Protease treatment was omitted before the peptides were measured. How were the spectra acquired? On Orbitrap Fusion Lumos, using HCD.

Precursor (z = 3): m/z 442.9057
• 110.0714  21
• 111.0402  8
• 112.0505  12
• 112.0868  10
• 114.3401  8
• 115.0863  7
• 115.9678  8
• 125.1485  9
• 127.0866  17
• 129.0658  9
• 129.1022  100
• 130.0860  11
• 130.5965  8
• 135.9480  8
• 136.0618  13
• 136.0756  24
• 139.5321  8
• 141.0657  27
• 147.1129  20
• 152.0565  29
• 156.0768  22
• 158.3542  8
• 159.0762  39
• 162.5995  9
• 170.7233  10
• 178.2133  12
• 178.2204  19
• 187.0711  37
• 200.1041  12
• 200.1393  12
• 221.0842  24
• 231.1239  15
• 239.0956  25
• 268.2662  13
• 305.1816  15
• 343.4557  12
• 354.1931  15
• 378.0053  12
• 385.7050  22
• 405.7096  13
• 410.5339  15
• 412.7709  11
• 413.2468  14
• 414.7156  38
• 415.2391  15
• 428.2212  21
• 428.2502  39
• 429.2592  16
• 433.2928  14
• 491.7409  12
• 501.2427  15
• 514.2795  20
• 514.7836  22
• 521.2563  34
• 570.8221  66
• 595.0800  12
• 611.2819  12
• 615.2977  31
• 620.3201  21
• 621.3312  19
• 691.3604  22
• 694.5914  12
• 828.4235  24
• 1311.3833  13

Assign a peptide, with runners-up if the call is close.
GELAKHAVSEGTK
Confidence in the match: 99%

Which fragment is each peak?
147.1129 → y1
305.1816 → y3
521.2563 → y5
620.3201 → y6
691.3604 → y7
828.4235 → y8
414.7156 → y8^2+
514.2795 → y10^2+
570.8221 → y11^2+
187.0711 → b2
354.1931 → b7^2+
129.1022 → y1-H2O
130.0860 → y1-NH3
405.7096 → y8-H2O^2+
159.0762 → a2
110.0714 → H immonium
514.7836 → y10^2+ M+1

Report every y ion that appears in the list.
y1, y3, y5, y6, y7, y8, y10 and y11.

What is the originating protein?
Histone H2B type 3-B (H2BC26, Q8N257), residues 105 to 117 (other genes whose proteins hold it: 15).